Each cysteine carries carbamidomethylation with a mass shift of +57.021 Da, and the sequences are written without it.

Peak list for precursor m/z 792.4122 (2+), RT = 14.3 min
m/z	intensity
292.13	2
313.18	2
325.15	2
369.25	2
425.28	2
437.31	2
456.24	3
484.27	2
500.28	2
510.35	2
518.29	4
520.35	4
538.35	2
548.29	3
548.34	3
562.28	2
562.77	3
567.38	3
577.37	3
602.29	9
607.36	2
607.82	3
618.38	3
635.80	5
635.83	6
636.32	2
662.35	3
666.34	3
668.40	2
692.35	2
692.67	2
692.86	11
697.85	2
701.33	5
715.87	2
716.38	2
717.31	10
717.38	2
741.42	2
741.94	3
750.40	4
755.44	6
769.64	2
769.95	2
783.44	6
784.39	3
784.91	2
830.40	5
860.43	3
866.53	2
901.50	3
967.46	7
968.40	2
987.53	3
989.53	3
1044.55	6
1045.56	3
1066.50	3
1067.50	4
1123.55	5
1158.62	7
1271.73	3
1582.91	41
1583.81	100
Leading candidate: SLLFGVHLDSNEPR
Probability: 90%
Mods: none | Elemental formula: C70H110N20O22 | Calculated monoisotopic mass: 1582.8104 Da | Error: -0.3 ppm | Matched intensity: 42% | Bond coverage: 8 of 13 | Source protein: Cilia- and flagella-associated protein 251 (Cfap251, E9Q743) | Organism: Mus musculus | Neutral mass: 1582.810 Da | Cleavage: one end was not made by the enzyme | Order not shown by the fragments: S1-L2, S10-R14
Identified fragments: 500.28 = b5-H2O, 518.29 = b5, 562.28 = y10²⁺, 602.29 = y5, 635.80 = y11²⁺, 692.35 = y12²⁺, 717.31 = y6, 830.40 = y7, 967.46 = y8, 1123.55 = y10, 1583.81 = precursor

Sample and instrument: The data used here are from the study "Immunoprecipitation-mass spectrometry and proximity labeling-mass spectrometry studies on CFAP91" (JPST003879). Sample origin: Mus musculus. Sample conditions: method: nanoLC-MS/MS, timsTOF Pro. The protease used was trypsin.